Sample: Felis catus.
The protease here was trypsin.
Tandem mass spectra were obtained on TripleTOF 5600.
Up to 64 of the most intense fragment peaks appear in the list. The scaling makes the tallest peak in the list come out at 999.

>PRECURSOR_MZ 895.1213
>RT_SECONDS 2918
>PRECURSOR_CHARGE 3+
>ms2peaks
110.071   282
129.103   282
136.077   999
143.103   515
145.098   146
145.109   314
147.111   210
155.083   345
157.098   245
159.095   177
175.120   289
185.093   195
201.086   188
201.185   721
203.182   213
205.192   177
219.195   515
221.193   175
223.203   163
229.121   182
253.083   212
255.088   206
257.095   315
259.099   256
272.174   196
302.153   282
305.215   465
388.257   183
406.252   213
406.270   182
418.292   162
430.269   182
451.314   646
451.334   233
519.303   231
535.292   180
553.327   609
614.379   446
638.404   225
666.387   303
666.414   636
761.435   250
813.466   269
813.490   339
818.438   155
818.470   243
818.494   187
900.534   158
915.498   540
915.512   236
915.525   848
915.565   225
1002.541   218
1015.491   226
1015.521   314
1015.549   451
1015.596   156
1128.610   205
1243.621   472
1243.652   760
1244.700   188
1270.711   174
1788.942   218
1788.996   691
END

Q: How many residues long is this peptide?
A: Length: 18 residues.

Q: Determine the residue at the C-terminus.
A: That is lysine (K).

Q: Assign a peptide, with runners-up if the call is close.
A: [+304.2054]-TFIFSDLDYM[+15.9949]GASPGFYK[+304.2054] - firm, 99%

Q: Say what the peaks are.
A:
  136.08 imm Y
  451.31 y1
  553.33 b2
  614.38 y2
  666.41 b3
  761.44 y3
  813.49 b4
  818.47 y4
  915.53 y5
  1002.54 y6
  1015.55 b6
  1128.61 b7
  1243.65 b8

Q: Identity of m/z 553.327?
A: That peak, m/z 553.327, is b2: the first 2 residues (TF), charge 1+.

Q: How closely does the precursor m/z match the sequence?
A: The m/z should be 895.1240 in theory, so the error is -3.0 ppm.